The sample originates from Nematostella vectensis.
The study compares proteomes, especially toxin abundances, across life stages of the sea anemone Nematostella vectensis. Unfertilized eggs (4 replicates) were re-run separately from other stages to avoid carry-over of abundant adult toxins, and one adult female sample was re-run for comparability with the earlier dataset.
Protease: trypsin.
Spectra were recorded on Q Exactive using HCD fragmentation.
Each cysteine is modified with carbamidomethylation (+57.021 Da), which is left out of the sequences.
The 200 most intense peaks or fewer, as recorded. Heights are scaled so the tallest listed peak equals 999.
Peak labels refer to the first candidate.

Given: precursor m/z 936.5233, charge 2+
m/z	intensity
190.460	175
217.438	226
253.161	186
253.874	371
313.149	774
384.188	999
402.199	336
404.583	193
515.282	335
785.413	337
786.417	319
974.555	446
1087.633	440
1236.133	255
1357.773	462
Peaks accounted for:
974.56: y10
1087.63: y11 +I
1357.77: y14 +GNV
402.20: b4
515.28: b5 +L
785.41: b8 +GNV
313.15: b3-H2O
384.19: b4-H2O
786.42: b8 iso1
Candidates, best first:
- (carb)-SLSALGNVISALADLSLGK (less likely, 35%)
- another sequence or form (more likely than not, 65%)
Precursor neutral mass: 1871.032 Da